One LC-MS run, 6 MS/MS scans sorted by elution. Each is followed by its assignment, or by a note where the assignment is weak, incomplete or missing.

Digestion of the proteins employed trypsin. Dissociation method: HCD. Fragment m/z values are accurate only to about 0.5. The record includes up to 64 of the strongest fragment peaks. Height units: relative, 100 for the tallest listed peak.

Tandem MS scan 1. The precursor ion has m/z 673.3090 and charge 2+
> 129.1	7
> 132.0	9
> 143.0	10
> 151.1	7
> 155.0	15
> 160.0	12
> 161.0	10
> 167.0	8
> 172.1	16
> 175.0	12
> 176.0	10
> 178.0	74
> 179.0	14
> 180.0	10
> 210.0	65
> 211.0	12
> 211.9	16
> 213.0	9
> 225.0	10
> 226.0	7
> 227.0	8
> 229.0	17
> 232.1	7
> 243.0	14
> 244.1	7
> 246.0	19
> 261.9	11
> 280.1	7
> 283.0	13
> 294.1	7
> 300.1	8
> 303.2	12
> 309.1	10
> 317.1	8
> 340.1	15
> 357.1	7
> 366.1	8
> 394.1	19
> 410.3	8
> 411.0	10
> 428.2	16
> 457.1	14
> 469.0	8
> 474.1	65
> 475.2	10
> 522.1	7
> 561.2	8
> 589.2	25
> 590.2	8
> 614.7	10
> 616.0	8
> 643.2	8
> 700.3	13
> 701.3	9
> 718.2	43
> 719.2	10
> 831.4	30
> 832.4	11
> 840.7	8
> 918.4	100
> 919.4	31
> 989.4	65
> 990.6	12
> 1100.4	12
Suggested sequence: GGNQASLEN[Deamidated]GNAGR
Confidence: good
Could also be: GGNQASLENGN[Deamidated]AGR - speculative
Same sequence; the site is what is uncertain.
Residues whose order the peaks leave open: G1-N3, G10-N11
Peak identities for the first candidate: 918.4 -> y9+, 474.1 -> y5+, 989.4 -> y10+, 718.2 -> y7+, 919.4 -> y9+ isotope, 831.4 -> y8+, 589.2 -> y6+, 229.0 -> b3+, 428.2 -> b5+, 211.9 -> b3-NH3+, 340.1 -> b4-NH3+, 457.1 -> y5-NH3+, 700.3 -> y7-H2O+, 303.2 -> y3+, 175.0 -> y1+, 990.6 -> y10+ isotope, 1100.4 -> y11-NH3+, 832.4 -> y8+ isotope, 719.2 -> y7+ isotope, 411.0 -> b5-NH3+, 475.2 -> y5+ isotope, 590.2 -> y6+ isotope, 410.3 -> b5-H2O+, 232.1 -> y2+, 357.1 -> b4+

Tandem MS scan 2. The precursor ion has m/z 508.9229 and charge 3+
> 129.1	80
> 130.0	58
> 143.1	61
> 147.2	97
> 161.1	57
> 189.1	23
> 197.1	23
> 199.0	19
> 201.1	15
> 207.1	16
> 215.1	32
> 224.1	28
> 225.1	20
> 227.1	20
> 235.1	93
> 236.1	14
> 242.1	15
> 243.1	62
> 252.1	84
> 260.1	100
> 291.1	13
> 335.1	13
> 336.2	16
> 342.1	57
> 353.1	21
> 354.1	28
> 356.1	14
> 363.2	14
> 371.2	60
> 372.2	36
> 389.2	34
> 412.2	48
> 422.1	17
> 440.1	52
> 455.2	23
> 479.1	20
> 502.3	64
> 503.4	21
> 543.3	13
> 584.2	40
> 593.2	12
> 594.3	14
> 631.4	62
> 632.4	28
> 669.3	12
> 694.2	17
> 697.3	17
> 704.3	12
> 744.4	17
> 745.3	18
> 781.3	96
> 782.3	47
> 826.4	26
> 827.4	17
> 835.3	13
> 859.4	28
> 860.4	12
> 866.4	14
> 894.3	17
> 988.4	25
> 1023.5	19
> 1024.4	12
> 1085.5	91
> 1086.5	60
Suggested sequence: STNHPEDLELELK
Confidence: firm
Residues whose order the peaks leave open: S1-T2, N3-H4
Peak identities: 260.1 -> y2+, 147.2 -> y1+, 781.3 -> b7+, 1085.5 -> y9+, 129.1 -> y1-H2O+, 502.3 -> y4+, 631.4 -> y5+, 1086.5 -> y9+ isotope, 161.1 -> a2+, 440.1 -> b4+, 782.3 -> b7+ isotope, 389.2 -> y3+, 632.4 -> y5+ isotope, 859.4 -> y7+, 988.4 -> y8+, 189.1 -> b2+, 503.4 -> y4+ isotope, 1023.5 -> b9+, 422.1 -> b4-H2O+, 744.4 -> y6+, 894.3 -> b8+, 242.1 -> y2-H2O+, 543.3 -> y9++, 1024.4 -> b9+ isotope, 669.3 -> y11++, 860.4 -> y7+ isotope

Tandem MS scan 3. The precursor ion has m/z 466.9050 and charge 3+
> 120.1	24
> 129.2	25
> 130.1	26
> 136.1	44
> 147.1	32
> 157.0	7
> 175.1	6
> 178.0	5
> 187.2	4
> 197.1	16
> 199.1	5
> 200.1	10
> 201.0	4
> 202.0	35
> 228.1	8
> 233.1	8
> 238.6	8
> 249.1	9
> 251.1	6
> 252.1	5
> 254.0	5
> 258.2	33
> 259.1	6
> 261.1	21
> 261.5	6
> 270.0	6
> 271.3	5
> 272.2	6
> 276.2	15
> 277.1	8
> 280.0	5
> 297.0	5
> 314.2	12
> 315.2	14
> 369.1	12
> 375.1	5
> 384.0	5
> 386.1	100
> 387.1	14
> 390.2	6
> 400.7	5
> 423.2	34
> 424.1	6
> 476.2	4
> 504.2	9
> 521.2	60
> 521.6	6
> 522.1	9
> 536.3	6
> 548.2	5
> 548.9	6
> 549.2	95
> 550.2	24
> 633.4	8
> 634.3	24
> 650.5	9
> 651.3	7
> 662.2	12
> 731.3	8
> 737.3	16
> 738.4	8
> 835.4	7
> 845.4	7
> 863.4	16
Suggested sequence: [Carbamidomethyl]-GRDYLSNIFEK
Confidence: fair
Peak identities: 386.1 -> b3+, 549.2 -> b4+, 521.2 -> a4+, 136.1 -> Imm-Y, 423.2 -> y3+, 147.1 -> y1+, 550.2 -> b4+ isotope, 120.1 -> Imm-F, 863.4 -> b7+, 737.3 -> y6+, 276.2 -> y2+, 387.1 -> b3+ isotope, 662.2 -> b5+, 369.1 -> y6++ or b3-NH3+, 731.3 -> b6-H2O+, 738.4 -> y6+ isotope, 424.1 -> y3+ isotope, 536.3 -> y4+, 254.0 -> b2-NH3+, 375.1 -> b6++

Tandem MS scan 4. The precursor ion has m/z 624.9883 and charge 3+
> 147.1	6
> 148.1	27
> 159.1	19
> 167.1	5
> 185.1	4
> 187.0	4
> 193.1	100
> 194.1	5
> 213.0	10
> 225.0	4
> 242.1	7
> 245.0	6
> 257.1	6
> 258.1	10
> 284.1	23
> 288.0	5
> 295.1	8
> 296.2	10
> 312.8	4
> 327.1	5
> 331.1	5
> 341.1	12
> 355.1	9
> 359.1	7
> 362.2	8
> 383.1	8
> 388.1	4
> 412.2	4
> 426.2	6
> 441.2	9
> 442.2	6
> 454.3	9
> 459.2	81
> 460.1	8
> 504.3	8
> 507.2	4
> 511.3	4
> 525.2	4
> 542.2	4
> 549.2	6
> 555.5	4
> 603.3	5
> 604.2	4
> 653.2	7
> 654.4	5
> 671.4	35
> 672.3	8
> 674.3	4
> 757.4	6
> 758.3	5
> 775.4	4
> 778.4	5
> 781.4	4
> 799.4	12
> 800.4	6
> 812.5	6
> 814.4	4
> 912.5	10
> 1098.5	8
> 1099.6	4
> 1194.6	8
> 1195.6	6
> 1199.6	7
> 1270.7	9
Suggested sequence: [Carbamidomethyl]-YPDAVATWLKPDPSQK
Confidence: fair
Peak identities: 193.1 -> a1+, 459.2 -> y4+, 671.4 -> y6+, 159.1 -> Imm-W, 799.4 -> y7+, 258.1 -> y2-NH3+, 912.5 -> y8+, 1270.7 -> y11+, 441.2 -> y4-H2O+, 504.3 -> b4+, 672.3 -> y6+ isotope, 362.2 -> y3+, 1098.5 -> y9+, 460.1 -> y4+ isotope, 1199.6 -> y10+, 653.2 -> y6-H2O+, 800.4 -> y7+ isotope, 147.1 -> y1+, 757.4 -> b7-H2O+, 778.4 -> y14++, 603.3 -> b5+, 674.3 -> b6+, 1099.6 -> y9+ isotope, 775.4 -> b7+, 781.4 -> y7-H2O+

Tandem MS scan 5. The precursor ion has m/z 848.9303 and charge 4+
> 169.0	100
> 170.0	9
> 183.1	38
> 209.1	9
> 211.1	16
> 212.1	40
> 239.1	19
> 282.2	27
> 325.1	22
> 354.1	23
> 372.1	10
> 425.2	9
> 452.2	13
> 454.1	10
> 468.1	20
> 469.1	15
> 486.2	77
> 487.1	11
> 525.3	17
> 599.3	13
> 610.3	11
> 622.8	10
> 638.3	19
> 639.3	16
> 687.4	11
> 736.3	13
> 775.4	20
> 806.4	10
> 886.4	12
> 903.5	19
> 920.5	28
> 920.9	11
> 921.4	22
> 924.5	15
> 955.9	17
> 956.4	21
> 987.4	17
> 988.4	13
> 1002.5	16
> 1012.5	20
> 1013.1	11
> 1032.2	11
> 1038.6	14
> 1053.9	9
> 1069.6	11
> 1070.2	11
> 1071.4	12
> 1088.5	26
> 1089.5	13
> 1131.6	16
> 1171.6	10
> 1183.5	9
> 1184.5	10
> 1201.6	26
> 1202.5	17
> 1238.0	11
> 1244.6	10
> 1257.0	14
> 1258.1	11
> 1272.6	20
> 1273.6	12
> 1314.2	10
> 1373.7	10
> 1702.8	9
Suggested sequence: APLPNLEALHQVEIELSEHALTTDTAIHTDN
Confidence: good
Residues whose order the peaks leave open: A1-P2, P4-A8, H10-H19, D24-A26, H28-N31
Peak identities: 169.0 -> b2+, 486.2 -> y4+, 282.2 -> b3+, 1088.5 -> y10+, 1201.6 -> y11+, 1272.6 -> y12+, 468.1 -> y4-H2O+, 1202.5 -> y11+ isotope, 987.4 -> y9+, 1038.6 -> b10-H2O+, 988.4 -> y9+ isotope, 599.3 -> y5+, 1089.5 -> y10+ isotope, 1273.6 -> y12+ isotope, 1071.4 -> y10-NH3+, 886.4 -> y8+, 487.1 -> y4+ isotope, 1238.0 -> y22++, 1184.5 -> y11-NH3+ or b11+, 806.4 -> b8+, 1183.5 -> y11-H2O+

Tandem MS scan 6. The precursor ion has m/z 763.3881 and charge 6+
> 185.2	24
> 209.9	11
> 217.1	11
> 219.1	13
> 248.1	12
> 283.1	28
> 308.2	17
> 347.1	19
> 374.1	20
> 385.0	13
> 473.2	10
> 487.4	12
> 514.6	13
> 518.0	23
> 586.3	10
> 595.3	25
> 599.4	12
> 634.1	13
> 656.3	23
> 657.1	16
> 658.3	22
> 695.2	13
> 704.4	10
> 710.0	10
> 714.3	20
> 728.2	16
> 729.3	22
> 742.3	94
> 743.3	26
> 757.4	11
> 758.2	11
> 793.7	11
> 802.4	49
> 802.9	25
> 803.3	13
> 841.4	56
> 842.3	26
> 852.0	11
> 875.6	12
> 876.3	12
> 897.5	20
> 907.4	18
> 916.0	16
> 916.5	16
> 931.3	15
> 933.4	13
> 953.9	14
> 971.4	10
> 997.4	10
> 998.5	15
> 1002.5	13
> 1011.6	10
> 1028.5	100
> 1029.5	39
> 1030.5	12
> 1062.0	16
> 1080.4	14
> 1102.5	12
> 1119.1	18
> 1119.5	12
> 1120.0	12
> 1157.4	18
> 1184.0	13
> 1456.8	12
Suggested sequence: VRTDAFMPGQSFELRFLVLENEYQVFVNSKPIC[Carbamidomethyl]QFAHR via the M+2 peak
Confidence: tentative
Could also be: VRTDAFMPGQSFELRFLVLEN[Deamidated]EYQVFVNSKPIC[Carbamidomethyl]QFAHR via the M+1 peak - speculative
The 1 Da shift has two readings: isotope or deamidation.
Peak identities for the first candidate: 1028.5 -> y8+, 802.4 -> y13++, 1029.5 -> y8+ isotope, 658.3 -> y5+, 1119.1 -> y18++, 1062.0 -> y17++, 916.0 -> y15++, 931.3 -> y7+, 998.5 -> b17++, 1184.0 -> y19++, 1456.8 -> y12+, 852.0 -> y14++